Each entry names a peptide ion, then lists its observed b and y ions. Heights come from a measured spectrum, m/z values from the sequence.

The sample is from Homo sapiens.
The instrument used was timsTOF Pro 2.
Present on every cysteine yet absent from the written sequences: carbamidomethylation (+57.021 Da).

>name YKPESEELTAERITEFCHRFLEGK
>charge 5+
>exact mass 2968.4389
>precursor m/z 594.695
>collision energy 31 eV
Product m/z|Abundance|Annotation
204.134|773|y2
292.166|674|b2
367.671|999|b6++
432.193|633|b7++
523.764|558|y8++
539.259|418|b9++
597.298|151|y9++
605.293|476|b5
639.298|424|b11++
712.343|877|y11++
734.336|563|b6
749.430|482|y6
863.378|389|b7
886.489|244|y7
911.457|738|y14++
946.975|494|y15++
976.462|337|b8
997.499|587|y16++
1046.520|621|y8
1118.563|523|y18++
1193.588|197|y9
//

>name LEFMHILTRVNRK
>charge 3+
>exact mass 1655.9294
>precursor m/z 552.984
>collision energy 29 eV
Product m/z|Abundance|Annotation
243.134|229|b2
390.202|898|b3
443.783|218|y7++
500.325|509|y8++
568.854|999|y9++
634.374|793|y10++
658.302|303|b5
707.909|976|y11++
772.430|921|y12++
773.474|101|y6
985.518|175|b8
//

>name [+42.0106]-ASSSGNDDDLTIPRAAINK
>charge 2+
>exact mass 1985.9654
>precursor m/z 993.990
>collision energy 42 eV
Product m/z|Abundance|Annotation
661.242|357|b7
769.468|487|y7
983.600|999|y9
1004.380|532|b10
1096.684|474|y10
1326.738|195|y12
//

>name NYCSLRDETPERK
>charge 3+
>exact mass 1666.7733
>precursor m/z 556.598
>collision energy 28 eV
Product m/z|Abundance|Annotation
265.158|740|y4++
438.144|245|b3
455.198|344|b7++
515.767|500|y8++
529.309|448|y4
572.309|431|y9++
615.826|392|y10++
630.357|409|y5
695.841|999|y11++
777.372|474|y12++
874.427|323|y7
1038.431|396|b8
//

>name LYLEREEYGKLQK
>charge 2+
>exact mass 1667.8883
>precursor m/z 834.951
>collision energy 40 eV
Product m/z|Abundance|Annotation
275.171|768|y2
388.255|999|y3
573.372|817|y5
804.425|221|b6
933.468|413|b7
994.520|586|y8
1150.621|788|y9
1392.748|115|y11
//

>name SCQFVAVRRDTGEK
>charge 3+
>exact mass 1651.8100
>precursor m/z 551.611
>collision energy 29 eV
Product m/z|Abundance|Annotation
248.070|235|b2
376.129|130|b3
434.225|133|y4
516.283|116|y9++
523.197|94|b4
565.817|291|y10++
610.304|128|b10++
639.352|611|y11++
689.338|11|b12++
693.302|67|b6
703.381|999|y12++
705.353|168|y6
753.860|333|b13++
783.396|314|y13++
960.522|59|y8
1031.559|117|y9
//

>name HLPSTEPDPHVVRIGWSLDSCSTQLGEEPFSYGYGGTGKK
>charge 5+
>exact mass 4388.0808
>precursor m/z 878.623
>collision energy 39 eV
Product m/z|Abundance|Annotation
251.150|501|b2
509.254|333|y10++
631.314|999|y12++
655.330|292|b12++
665.325|312|b6
695.836|571|y13++
710.383|428|y7
760.357|107|y14++
767.405|103|y8
788.868|350|y15++
845.410|325|y16++
877.405|308|b8
930.468|173|y9
959.963|477|y18++
1003.479|510|y19++
1017.500|308|y10
1083.494|345|y20++
1127.010|551|y21++
1164.568|37|y11
1261.621|226|y12
//

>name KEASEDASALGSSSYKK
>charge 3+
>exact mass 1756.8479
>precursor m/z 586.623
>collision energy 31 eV
Product m/z|Abundance|Annotation
378.698|748|y7++
435.240|973|y8++
501.741|941|b10++
607.307|883|y12++
612.335|412|y5
671.828|71|y13++
699.367|541|y6
715.344|767|y14++
731.321|586|b7
750.862|599|y15++
756.389|999|y7
815.384|528|y16++
818.353|477|b8
869.473|367|y8
889.390|464|b9
940.510|567|y9
//